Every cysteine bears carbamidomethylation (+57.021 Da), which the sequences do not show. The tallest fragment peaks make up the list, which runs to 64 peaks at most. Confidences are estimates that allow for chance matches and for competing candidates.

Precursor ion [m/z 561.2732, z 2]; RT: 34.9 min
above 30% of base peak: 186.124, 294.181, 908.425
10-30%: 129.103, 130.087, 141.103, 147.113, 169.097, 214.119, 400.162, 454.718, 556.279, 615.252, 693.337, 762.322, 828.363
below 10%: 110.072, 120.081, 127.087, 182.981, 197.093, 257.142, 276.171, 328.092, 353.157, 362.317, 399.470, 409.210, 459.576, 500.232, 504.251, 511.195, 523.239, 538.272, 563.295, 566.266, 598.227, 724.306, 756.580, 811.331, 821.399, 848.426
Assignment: NVSQHFDFK
Conf.: confident
PTMs: none
Formula: C51H72N14O15
Calculated mass: 1120.5302 Da
Share of listed intensity explained: 77%
Protein: Zinc finger protein 621 (ZNF621, Q6ZSS3)
Position in protein: 120-128
Species: Homo sapiens
Precursor neutral mass: 1120.532 Da
Order taken from the database: none
Explained peaks: 147.113: y1 +K, 294.181: y2 +F, 409.210: y3 +D, 556.279: y4 +F, 693.337: y5 +H, 821.399: y6 +Q, 908.425: y7 +S, 454.718: y7^2, 504.251: y8^2 +V, 214.119: b2 +NV, 566.266: b5 +SQH, 828.363: b7 +FD, 129.103: y1-H2O, 130.087: y1-NH3, 276.171: y2-H2O, 538.272: y4-H2O, 197.093: b2-NH3, 811.331: b7-NH3, 186.124: a2, 353.157: SQH internal, 400.162: HFD internal, 110.072: imm H, 120.081: imm F

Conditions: Material from Homo sapiens was analysed. The digest was prepared with trypsin. Fragmented by HCD.